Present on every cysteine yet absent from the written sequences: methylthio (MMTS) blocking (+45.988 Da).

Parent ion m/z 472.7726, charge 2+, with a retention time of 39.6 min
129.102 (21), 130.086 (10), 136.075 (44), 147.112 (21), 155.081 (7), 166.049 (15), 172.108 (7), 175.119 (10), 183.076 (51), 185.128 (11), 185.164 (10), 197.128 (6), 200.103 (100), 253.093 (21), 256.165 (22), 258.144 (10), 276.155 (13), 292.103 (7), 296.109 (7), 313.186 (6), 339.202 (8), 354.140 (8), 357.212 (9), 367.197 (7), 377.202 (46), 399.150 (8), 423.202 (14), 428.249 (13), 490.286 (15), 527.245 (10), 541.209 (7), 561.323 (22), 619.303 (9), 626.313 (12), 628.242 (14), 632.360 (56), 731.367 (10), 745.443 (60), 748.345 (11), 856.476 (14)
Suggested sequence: AQIAAITEK [0.99]
Modifications: none
Mass error: -3.4 ppm
Residues the ladder does not order: A1-Q2
Annotation:
y1-H2O: 129.102
y1-NH3: 130.086
y1: 147.112
a2: 172.108
b2-NH3: 183.076
int IA: 185.128
b2: 200.103
int IAA: 256.165
y2-H2O: 258.144
y2: 276.155
b3: 313.186
int AAIT: 357.212
b4-NH3: 367.197
y3: 377.202
y8-H2O 2+: 428.249
y4: 490.286
y5: 561.323
y6: 632.360
y7: 745.443
y8-NH3: 856.476

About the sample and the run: Species of origin: Marchantia polymorpha. Protein cleavage by trypsin. Acquisition: HCD on Orbitrap Exploris 480.